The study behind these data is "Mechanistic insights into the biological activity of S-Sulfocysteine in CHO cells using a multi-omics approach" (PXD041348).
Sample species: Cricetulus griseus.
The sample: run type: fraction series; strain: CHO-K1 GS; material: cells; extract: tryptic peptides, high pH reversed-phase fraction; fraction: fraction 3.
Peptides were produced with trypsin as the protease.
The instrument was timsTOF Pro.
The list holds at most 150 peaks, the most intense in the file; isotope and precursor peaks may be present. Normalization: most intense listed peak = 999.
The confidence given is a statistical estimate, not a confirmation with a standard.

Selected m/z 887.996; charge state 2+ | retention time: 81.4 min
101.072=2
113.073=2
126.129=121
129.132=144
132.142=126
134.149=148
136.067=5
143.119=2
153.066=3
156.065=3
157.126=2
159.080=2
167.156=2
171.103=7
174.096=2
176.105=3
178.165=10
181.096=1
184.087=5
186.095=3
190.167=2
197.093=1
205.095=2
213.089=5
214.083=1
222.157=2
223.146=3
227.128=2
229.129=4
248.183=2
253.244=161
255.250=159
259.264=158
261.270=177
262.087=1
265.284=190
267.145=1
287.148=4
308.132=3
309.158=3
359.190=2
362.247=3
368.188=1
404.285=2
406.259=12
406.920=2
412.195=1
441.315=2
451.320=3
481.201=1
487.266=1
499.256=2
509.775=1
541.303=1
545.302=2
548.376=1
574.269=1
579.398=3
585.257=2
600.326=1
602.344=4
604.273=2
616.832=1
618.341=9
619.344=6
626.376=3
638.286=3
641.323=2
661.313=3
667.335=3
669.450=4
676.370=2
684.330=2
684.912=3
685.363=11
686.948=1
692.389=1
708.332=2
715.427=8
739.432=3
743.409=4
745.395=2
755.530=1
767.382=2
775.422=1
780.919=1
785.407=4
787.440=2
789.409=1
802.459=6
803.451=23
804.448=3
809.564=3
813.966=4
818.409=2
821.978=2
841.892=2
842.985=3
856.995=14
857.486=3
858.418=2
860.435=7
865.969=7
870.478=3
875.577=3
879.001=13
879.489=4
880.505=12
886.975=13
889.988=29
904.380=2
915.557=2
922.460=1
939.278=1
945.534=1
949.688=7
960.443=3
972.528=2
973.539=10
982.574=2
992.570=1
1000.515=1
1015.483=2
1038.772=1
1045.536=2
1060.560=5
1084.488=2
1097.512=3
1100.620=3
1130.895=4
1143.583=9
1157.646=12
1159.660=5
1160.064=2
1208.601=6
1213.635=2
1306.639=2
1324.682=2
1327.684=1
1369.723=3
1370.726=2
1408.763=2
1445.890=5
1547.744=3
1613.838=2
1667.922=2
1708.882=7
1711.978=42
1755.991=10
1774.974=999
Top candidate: [TMTpro]-TPDGQGLSTYK[TMTpro]
Match confidence: fairly high
Other possibilities: n/a
Formula: C66[13C]14H129N15[15N]4O25; Share of listed intensity explained: 57%; Backbone bonds with an ion: 7 of 10; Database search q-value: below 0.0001; Order taken from the database: P2-D3, Q5-G6, T9-Y10
Fragment matches: [(451.320, "y1"), (715.427, "y3"), (802.459, "y4"), (915.557, "y5"), (1100.620, "y7"), (1157.646, "y8"), (1369.723, "y10"), (685.363, "y10++"), (406.259, "b1"), (618.341, "b3"), (860.435, "b6"), (973.539, "b7"), (1060.560, "b8"), (1324.682, "b10"), (676.370, "y10-H2O++"), (600.326, "b3-H2O"), (785.407, "b5-H2O"), (1143.583, "b9-H2O"), (1306.639, "b10-H2O"), (945.534, "a7"), (879.001, "p-H2O++"), (879.489, "p-NH3++"), (1774.974, "p"), (101.072, "Q immonium"), (126.129, "reporter"), (129.132, "reporter"), (132.142, "reporter"), (134.149, "reporter"), (619.344, "b3 isotope"), (1370.726, "y10 isotope")]